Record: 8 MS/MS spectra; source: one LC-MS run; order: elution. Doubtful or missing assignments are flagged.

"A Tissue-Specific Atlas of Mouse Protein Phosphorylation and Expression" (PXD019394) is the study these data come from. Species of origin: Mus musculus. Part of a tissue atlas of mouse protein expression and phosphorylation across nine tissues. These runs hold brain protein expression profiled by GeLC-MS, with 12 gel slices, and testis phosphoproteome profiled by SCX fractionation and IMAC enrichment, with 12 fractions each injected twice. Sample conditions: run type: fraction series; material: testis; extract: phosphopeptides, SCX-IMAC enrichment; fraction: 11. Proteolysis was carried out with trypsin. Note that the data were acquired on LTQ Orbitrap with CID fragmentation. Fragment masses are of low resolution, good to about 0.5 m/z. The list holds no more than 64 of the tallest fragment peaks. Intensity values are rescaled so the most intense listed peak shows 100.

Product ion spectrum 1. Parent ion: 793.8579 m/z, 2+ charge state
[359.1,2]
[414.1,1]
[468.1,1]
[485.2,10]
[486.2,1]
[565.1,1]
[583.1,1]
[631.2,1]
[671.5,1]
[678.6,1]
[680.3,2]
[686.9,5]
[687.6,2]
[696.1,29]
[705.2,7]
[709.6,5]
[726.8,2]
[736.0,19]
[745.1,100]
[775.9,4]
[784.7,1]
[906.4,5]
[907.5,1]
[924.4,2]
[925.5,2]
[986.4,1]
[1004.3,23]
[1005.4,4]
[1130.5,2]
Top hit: VKS[Phospho]STPPRQS[Phospho]PSR
Assignment confidence: very low, 25%
Alternative assignments: VKSST[Phospho]PPRQS[Phospho]PSR (very low, 25%); VKS[Phospho]ST[Phospho]PPRQSPSR (very low, 15%); VKSS[Phospho]TPPRQS[Phospho]PSR (very low, 10%)
Peak annotations (top candidate): 745.1 (precursor-H3PO4 2+) | 1004.3 (y8) | 485.2 (b5-H3PO4) | 906.4 (y8-H3PO4) | 1005.4 (y8 M+1) | 1130.5 (b10-H3PO4) | 486.2 (b5-H3PO4 M+1)

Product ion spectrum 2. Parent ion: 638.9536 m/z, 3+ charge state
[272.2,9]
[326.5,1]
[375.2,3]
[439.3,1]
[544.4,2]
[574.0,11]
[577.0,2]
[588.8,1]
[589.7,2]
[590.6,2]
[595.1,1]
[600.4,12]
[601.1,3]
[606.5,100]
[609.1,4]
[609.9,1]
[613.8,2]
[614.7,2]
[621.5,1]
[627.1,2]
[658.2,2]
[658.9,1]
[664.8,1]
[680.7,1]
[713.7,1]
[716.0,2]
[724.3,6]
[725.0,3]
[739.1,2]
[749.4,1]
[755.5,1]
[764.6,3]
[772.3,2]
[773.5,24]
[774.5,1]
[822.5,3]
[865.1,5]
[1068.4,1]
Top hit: SVGKVEPSSQS[Phospho]PGRS[Phospho]PR
Assignment confidence: low, 55%
Alternative assignments: SVGKVEPS[Phospho]SQSPGRS[Phospho]PR (very low, 25%); SVGKVEPSS[Phospho]QSPGRS[Phospho]PR (very low, 15%)
Peak annotations (top candidate): 606.5 (precursor-H3PO4 3+) | 773.5 (b15-H3PO4 2+) | 600.4 (b6) | 272.2 (y2) | 865.1 (y15 2+) | 609.1 (y11-H3PO4 2+) | 375.2 (y6 2+)

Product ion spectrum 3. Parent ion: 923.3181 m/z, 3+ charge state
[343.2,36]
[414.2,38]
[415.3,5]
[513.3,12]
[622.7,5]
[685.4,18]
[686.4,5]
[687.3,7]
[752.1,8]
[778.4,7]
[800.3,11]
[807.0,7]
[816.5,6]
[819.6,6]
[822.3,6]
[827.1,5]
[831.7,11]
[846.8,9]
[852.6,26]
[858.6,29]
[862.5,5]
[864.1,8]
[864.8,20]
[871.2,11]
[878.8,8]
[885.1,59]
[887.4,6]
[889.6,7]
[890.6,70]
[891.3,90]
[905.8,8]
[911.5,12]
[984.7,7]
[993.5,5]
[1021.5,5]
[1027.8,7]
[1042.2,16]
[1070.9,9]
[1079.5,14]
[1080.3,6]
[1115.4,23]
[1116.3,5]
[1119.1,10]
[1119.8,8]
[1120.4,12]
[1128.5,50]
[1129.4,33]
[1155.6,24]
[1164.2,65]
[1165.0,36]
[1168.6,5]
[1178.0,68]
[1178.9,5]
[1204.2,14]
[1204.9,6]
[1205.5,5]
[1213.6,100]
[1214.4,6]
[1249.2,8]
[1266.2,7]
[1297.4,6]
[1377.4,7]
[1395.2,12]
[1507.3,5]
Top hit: EHYS[Phospho]DS[Phospho]EEEEEEGEEDGDVAPAR
Assignment confidence: moderate, 65%
Alternative assignments: EHY[Phospho]S[Phospho]DSEEEEEEGEEDGDVAPAR (very low, 15%); EHY[Phospho]SDS[Phospho]EEEEEEGEEDGDVAPAR (very low, 15%)
Peak annotations (top candidate): 1213.6 (b20 2+) | 890.6 (precursor-H3PO4 3+) | 1178.0 (b19 2+) | 1164.2 (b20-H3PO4 2+) | 1128.5 (b18 2+) | 414.2 (y4) | 343.2 (y3) | 1115.4 (y11) | 685.4 (y7) | 1042.2 (b16 2+) | 1079.5 (b18-H3PO4 2+) | 513.3 (y5) | 911.5 (b14-H2O 2+ or y9-H2O) | 1395.2 (b10) | 800.3 (y8) | 871.2 (b14-H3PO4 2+) | 1119.1 (b8-H2O or b18-H2O 2+) | 1070.9 (b17 2+) | 846.8 (b13-H2O 2+) | 752.1 (y14 2+) | 807.0 (b13-H3PO4 2+) | 984.7 (b15 2+) | 687.3 (y13 2+) | 1377.4 (b10-H2O) | 778.4 (b12-H3PO4 2+) | 1266.2 (b9) | 816.5 (y15 2+) | 827.1 (b12 2+) | 686.4 (y7 M+1) | 415.3 (y4 M+1) | 993.5 (b16-H3PO4 2+) | 1116.3 (y11 M+1) | 622.7 (y12 2+)

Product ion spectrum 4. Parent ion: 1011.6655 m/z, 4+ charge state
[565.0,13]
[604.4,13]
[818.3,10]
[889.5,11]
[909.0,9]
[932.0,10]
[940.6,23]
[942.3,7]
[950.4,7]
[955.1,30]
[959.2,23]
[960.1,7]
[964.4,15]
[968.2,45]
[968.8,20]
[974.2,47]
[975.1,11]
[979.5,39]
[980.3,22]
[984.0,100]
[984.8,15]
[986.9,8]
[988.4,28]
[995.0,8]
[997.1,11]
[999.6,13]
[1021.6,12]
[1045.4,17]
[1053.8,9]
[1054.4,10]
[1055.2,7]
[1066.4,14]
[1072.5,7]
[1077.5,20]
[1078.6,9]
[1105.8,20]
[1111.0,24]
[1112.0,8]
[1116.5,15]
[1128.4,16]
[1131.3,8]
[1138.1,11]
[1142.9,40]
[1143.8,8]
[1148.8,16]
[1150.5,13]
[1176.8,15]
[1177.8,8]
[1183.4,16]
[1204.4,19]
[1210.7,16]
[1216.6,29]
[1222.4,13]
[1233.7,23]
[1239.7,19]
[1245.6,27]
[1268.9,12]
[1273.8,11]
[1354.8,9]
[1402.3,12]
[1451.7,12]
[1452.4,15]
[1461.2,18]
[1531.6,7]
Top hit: no confident match

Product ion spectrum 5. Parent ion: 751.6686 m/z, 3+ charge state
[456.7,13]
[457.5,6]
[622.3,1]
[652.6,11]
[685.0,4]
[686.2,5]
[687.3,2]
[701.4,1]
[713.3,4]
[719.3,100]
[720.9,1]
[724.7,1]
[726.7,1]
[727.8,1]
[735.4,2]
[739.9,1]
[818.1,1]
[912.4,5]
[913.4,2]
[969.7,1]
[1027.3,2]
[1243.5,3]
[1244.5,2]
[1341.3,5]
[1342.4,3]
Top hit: S[Phospho]ISHDSVFC[Carbamidomethyl]LDPEPEKGAGK
Assignment confidence: low, 45%
Alternative assignments: SIS[Phospho]HDSVFC[Carbamidomethyl]LDPEPEKGAGK (very low, 25%); SISHDS[Phospho]VFC[Carbamidomethyl]LDPEPEKGAGK (very low, 20%)
Peak annotations (top candidate): 719.3 (precursor-H3PO4 3+) | 456.7 (y9 2+) | 652.6 (y18-H2O 3+ or y18-NH3 3+) | 686.2 (y7) | 1341.3 (b11) | 1243.5 (b11-H3PO4) | 1342.4 (b11 M+1) | 1244.5 (b11-H3PO4 M+1) | 1027.3 (y10) | 687.3 (y7 M+1)

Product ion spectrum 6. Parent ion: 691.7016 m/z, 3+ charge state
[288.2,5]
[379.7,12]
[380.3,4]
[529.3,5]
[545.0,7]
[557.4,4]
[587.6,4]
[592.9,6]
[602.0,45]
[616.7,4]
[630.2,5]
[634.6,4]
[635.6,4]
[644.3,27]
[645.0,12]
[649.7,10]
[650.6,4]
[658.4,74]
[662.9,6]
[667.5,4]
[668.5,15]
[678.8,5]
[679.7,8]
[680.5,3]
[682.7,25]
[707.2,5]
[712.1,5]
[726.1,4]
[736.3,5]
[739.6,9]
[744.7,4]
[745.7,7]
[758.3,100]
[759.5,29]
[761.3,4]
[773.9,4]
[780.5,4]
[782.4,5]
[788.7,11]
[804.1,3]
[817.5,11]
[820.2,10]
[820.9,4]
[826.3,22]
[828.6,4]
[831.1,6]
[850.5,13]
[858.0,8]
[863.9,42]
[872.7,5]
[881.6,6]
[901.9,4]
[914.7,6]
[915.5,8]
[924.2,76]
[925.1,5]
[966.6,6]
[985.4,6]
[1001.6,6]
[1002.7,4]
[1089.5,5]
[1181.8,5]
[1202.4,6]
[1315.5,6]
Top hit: ILFSEKEIQNLPENSPSK
Assignment confidence: high, 95%
Monoisotopic mass: 2072.0790 Da
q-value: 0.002
Peak annotations: 758.3 (y7) | 924.2 (y16 2+) | 658.4 (b11 2+) | 602.0 (b10 2+) | 759.5 (y7 M+1) | 644.3 (y6-NH3) | 850.5 (y15 2+) | 379.7 (y7 2+) | 545.0 (b9 2+) | 985.4 (y9) | 707.2 (b12 2+) | 557.4 (y10 2+) | 828.6 (b14 2+)

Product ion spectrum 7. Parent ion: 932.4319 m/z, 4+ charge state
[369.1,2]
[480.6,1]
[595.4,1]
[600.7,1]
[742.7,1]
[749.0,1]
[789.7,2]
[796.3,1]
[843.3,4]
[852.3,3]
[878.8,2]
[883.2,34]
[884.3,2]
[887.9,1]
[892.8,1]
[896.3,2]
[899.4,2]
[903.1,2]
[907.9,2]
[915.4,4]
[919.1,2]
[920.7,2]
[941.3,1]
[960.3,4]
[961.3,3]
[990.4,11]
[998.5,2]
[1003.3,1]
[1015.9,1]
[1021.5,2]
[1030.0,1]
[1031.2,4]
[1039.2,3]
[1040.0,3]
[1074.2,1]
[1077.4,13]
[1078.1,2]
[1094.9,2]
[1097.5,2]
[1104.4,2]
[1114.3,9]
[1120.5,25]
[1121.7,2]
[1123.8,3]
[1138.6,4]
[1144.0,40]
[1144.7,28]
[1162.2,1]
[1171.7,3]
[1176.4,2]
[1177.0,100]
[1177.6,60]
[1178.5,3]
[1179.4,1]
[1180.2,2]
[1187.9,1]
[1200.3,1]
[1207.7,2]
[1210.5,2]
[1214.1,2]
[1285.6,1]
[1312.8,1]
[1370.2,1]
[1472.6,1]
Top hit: unassigned

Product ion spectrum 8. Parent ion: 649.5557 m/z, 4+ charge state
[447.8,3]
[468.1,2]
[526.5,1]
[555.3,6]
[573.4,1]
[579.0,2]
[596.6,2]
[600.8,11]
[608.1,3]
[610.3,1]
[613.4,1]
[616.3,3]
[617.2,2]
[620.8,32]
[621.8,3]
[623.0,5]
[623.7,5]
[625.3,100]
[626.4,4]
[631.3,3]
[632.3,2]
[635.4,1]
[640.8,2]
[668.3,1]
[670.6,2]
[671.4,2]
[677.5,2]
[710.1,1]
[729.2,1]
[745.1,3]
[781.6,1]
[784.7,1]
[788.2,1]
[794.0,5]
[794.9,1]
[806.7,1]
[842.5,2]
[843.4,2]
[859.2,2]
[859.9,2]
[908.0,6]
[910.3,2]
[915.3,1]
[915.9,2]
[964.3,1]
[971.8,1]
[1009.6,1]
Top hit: S[Phospho]TRHS[Phospho]PSALQDVFVELLSPHSK
Assignment confidence: low, 40%
Alternative assignments: ST[Phospho]RHS[Phospho]PSALQDVFVELLSPHSK (very low, 25%); STRHS[Phospho]PS[Phospho]ALQDVFVELLSPHSK (very low, 20%); S[Phospho]T[Phospho]RHSPSALQDVFVELLSPHSK (very low, 5%)
Peak annotations (top candidate): 625.3 (precursor-H3PO4 4+) | 908.0 (b15 2+) | 555.3 (y5) | 794.0 (b13 2+) | 631.3 (b5-H3PO4) | 745.1 (b13-H3PO4 2+) | 671.4 (b12-H3PO4 2+) | 859.2 (b15-H3PO4 2+) | 579.0 (y10 2+) | 632.3 (b5-H3PO4 M+1)